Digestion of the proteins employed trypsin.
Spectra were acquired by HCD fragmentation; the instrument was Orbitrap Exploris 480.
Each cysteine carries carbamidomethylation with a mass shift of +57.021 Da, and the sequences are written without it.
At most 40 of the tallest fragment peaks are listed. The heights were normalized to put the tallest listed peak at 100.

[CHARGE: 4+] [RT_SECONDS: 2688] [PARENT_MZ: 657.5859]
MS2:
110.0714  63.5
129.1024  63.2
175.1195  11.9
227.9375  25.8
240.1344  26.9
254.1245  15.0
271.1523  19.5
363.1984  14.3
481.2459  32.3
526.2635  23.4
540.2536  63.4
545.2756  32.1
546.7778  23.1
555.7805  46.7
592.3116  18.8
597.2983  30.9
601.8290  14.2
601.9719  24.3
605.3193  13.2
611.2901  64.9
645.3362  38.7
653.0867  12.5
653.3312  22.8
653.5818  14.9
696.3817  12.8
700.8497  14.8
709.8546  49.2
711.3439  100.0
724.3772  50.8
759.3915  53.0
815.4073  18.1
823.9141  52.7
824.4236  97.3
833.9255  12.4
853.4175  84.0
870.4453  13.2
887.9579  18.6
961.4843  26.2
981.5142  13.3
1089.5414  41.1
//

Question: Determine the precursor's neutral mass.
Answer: The m/z less the proton mass (1.00728), all multiplied by 4, is 2626.314 Da.

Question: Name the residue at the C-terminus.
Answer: Residue: arginine (R).

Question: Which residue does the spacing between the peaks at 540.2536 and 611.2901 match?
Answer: Observed 71.0365, residue mass 71.0371, matched to alanine (A).

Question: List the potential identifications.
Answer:
1. NRPGN(+0.98)ALEKEVESIGAHLNAYSTR (confidence 95%)

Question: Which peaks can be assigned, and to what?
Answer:
175.1195: y1
363.1984: y3
526.2635: y4
597.2983: y5
711.3439: y6
824.4236: y7
961.4843: y8
481.2459: y8^2
1089.5414: y10
545.2756: y10^2
645.3362: y12^2
709.8546: y13^2
759.3915: y14^2
823.9141: y15^2
887.9579: y16^2
592.3116: y16^3
271.1523: b2
540.2536: b5
611.2901: b6
724.3772: b7
853.4175: b8
981.5142: b9
555.7805: b10^2
605.3193: b11^2
833.9255: b16^2
601.9719: b17^3
700.8497: y13-H2O^2
815.4073: y15-NH3^2
254.1245: b2-NH3
546.7778: b10-H2O^2
696.3817: a7
653.0867: parent-H2O^4
653.3312: parent-NH3^4
110.0714: H immonium
653.5818: parent-NH3^4 M+1

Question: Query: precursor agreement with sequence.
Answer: The calculated m/z is 657.5848, so the error is +1.7 ppm.

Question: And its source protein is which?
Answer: Cytochrome b-c1 complex subunit 1, mitochondrial (Uqcrc1, Q9CZ13, Mus musculus), residues 103 to 126.